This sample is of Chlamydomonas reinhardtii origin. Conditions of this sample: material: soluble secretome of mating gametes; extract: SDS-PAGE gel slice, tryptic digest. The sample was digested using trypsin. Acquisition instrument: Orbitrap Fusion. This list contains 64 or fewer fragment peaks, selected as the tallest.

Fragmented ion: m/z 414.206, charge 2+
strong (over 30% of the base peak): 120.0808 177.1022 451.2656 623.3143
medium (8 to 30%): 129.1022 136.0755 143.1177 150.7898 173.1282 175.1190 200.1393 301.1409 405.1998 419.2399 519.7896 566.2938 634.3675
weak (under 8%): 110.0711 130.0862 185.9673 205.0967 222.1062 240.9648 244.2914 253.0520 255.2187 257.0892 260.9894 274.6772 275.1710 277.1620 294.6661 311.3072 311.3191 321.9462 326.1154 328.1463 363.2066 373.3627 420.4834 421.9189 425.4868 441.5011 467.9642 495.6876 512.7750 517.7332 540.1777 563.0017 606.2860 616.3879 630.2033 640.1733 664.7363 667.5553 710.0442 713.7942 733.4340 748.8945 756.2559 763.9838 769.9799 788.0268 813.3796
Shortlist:
#1 GFGDYLR - 0.90
Modified residues: none; Formula: C38H54N10O11; Calculated mass: 826.3974 Da; Bond coverage: 4 of 6; Protein match: Tubulin binding cofactor C domain-containing protein 1 (TBCCd1, C6EWZ9); Protein positions: 198-204; Order not fixed by the main ion series: G1-F2, Y5-L6
Interpreted peaks:
- y(1), 175.1190
- y(3), 451.2656
- y(4), 566.2938
- y(5), 623.3143
- b(2), 205.0967
- y(5)-NH3, 606.2860
- a(2), 177.1022
- prec-H2O^2, 405.1998
- imm F, 120.0808
- imm Y, 136.0755